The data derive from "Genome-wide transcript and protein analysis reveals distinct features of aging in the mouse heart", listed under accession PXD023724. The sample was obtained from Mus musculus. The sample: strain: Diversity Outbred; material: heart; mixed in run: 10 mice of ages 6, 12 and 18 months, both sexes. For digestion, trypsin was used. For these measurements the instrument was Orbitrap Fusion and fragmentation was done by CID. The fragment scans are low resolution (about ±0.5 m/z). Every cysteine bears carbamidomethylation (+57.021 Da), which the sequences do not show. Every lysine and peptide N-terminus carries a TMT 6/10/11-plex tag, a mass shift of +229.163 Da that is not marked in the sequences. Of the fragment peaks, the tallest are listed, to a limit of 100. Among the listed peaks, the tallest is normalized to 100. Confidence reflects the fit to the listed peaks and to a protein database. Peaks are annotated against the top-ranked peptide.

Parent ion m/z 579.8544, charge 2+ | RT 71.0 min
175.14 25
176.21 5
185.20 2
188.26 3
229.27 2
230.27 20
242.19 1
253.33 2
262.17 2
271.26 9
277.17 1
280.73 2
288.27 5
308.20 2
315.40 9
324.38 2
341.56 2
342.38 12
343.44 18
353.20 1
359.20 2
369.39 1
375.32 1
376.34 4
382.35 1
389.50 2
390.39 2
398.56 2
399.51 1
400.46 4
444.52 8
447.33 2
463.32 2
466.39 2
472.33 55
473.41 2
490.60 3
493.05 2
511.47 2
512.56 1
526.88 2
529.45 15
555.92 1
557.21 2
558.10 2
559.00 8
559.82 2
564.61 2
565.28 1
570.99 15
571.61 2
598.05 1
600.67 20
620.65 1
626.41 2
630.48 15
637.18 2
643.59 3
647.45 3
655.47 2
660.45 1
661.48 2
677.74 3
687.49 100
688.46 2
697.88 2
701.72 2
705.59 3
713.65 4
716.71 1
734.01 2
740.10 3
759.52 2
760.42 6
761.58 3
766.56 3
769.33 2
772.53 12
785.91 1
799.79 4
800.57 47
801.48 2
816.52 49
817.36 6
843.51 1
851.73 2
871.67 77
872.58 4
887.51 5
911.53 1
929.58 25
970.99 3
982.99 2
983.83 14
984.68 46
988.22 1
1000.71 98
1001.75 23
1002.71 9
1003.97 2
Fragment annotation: {"175.14": "y1 +R", "288.27": "y2 +L", "529.45": "y5 +GIA", "600.67": "y6 +A", "687.49": "y7 +S", "816.52": "y8 +E", "343.44": "b1 +L", "630.48": "b4 +ESA", "800.57": "b6 +GI", "871.67": "b7 +A", "984.68": "b8 +L", "271.26": "y2-NH3", "342.38": "y3-NH3", "315.40": "a1", "444.52": "a2", "772.53": "a6", "472.33": "y4 or b2", "570.99": "prec-H2O²⁺", "688.46": "y7 isotope", "801.48": "b6 isotope", "817.36": "y8 isotope", "872.58": "b7 isotope"}
Possible sequences:
1. LESAGIALR, secure, 99%
Formula: C48[13C]4H92N13[15N]O15
Precursor mass error: -2.5 ppm
Cleavages seen: 7 of 8
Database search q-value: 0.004
Protein: Thioredoxin-dependent peroxide reductase, mitochondrial (Prdx3, P20108)
Organism: Mus musculus
Neutral mass: 1157.694 Da
Specificity: one end was not made by the enzyme
Residues the ladder does not order: G5-I6